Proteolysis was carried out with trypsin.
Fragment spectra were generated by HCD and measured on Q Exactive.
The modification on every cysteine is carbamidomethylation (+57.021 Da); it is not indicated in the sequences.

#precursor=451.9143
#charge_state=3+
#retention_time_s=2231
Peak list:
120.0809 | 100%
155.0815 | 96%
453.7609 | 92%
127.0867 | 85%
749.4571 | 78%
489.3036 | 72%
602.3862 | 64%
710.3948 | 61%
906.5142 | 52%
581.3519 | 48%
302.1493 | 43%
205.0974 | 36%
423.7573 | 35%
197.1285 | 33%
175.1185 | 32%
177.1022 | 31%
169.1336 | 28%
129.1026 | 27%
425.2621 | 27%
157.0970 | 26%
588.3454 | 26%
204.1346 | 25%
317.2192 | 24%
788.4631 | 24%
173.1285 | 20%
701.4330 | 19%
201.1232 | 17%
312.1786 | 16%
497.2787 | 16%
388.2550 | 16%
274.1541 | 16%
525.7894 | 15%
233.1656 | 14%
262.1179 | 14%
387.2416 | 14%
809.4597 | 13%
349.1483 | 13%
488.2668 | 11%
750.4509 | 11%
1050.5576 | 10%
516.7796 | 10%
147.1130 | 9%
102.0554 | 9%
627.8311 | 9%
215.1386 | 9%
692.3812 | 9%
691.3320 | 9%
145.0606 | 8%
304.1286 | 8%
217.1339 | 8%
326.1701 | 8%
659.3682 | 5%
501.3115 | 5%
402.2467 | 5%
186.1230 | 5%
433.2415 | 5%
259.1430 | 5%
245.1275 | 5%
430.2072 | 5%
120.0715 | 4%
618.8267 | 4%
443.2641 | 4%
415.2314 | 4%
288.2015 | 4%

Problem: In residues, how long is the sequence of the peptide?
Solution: Residue count: 13.

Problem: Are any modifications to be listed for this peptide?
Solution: Modifications to report: none.

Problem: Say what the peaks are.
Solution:
- 175.1185: y1 +R
- 312.1786: y2 +H
- 425.2621: y3 +L
- 581.3519: y5 +GV
- 710.3948: y6 +E
- 809.4597: y7 +V
- 906.5142: y8 +P
- 453.7609: y8++
- 497.2787: y9++ +S
- 1050.5576: y10 +G
- 525.7894: y10++
- 627.8311: y12++ +GF
- 157.0970: b2 +VG
- 692.3812: y6-H2O
- 488.2668: y9-H2O++
- 516.7796: y10-H2O++
- 618.8267: y12-H2O++
- 430.2072: b5-H2O
- 129.1026: a2
- 262.1179: int. GFG
- 326.1701: int. PVE
- 349.1483: int. GFGS
- 102.0554: immonium E
- 120.0809: immonium F

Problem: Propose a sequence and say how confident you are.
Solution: VGFGSPVEGVLHR (near certain, 99%)
Looks chimeric with: GPFITALGK [z=2] - y1 147.1130, b2 155.0815, y2 204.1346, b3 302.1493, y3 317.2192, y4 388.2550, b4 415.2314, y5 489.3036, y6 602.3862, y7 749.4571